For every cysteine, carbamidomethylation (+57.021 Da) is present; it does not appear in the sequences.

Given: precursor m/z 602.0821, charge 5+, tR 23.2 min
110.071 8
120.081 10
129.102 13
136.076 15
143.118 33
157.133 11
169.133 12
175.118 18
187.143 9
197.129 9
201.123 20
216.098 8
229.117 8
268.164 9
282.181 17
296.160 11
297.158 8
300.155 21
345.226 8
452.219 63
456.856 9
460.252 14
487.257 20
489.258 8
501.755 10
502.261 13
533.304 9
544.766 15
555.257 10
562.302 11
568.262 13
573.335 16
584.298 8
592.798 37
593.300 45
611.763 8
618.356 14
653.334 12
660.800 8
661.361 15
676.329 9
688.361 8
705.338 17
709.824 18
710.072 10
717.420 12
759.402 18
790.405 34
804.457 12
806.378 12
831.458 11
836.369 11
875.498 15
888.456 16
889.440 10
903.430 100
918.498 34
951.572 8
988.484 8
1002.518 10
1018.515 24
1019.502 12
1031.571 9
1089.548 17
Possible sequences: {"GIPVM[+15.9949]GHSEGICHM[+15.9949]YVDSEASVDKVTR": "90%"}
Molecular formula: C125H200N36O44S3
Calculated monoisotopic mass: 3005.3681 Da
Precursor error: +2.0 ppm
Intensity explained: 14%
Protein's organism: Homo sapiens
Precursor neutral mass: 3005.374 Da
Explained peaks: 175.118 [y(1)], 618.356 [y(5)], 717.420 [y(6)], 804.457 [y(7)], 875.498 [y(8)], 653.334 [y(12)(2+)], 268.164 [b(3)], 143.118 [a(2)], 110.071 [immonium H], 136.076 [immonium Y]

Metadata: The sample analysed here came from Homo sapiens. Lysates of 293T cells transfected with Flag-DCLK1 were immunoprecipitated with anti-Flag antibody or control IgG on Protein A+G agarose; LC-MS/MS on Q Exactive Plus. The sample: strain: HEK293T; material: cell lysate immunoprecipitate; genotype: Flag-DCLK1 overexpression; extract: co-immunoprecipitation. Proteins were digested with trypsin. Data were collected with HCD fragmentation on Q Exactive Plus.